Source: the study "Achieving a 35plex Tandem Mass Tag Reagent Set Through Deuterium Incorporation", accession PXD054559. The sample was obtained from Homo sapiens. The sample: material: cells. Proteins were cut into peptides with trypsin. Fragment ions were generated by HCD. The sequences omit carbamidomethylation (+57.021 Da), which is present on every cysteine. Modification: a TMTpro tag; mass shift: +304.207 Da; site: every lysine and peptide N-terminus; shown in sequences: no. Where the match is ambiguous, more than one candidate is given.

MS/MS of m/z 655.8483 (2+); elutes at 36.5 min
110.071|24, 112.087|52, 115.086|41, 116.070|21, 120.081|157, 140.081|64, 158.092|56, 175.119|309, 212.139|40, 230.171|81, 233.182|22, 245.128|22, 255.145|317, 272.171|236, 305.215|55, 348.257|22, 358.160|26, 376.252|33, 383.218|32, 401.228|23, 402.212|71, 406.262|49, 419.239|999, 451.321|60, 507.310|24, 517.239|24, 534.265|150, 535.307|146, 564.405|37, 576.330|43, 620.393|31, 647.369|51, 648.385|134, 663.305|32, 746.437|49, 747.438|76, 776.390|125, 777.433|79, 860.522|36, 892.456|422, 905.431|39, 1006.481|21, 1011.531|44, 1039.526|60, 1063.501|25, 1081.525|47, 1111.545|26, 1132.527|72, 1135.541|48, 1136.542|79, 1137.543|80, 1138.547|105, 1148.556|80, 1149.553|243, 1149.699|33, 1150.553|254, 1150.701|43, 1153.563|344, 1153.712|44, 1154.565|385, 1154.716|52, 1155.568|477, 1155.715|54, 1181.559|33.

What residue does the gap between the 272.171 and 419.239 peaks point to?
That is a gap of 147.068, so it matches phenylalanine (F) (residue mass 147.068).

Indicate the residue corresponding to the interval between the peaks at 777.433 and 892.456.
That is a gap of 115.023, so it matches aspartate (D) (residue mass 115.027).

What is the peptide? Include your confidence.
TEIEDFPR
Probability correct: 99%

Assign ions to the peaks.
419.239 is y3; 892.456 is b5; 255.145 is y2-NH3; 175.119 is y1; 272.171 is y2; 120.081 is imm F; 534.265 is y4; 535.307 is b2; 648.385 is b3; 776.390 is y6; 777.433 is b4; 402.212 is y3-NH3; 1039.526 is b6; 158.092 is y1-NH3; 305.215 is cleaved tag; 112.087 is imm R-NH3; 406.262 is b1; 1011.531 is a6; 905.431 is y7; 663.305 is y5; 620.393 is a3; 358.160 is IED internal; 517.239 is y4-NH3; 507.310 is a2; 401.228 is y3-H2O; 245.128 is FP internal

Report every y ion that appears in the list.
y1, y2, y3, y4, y5, y6 and y7.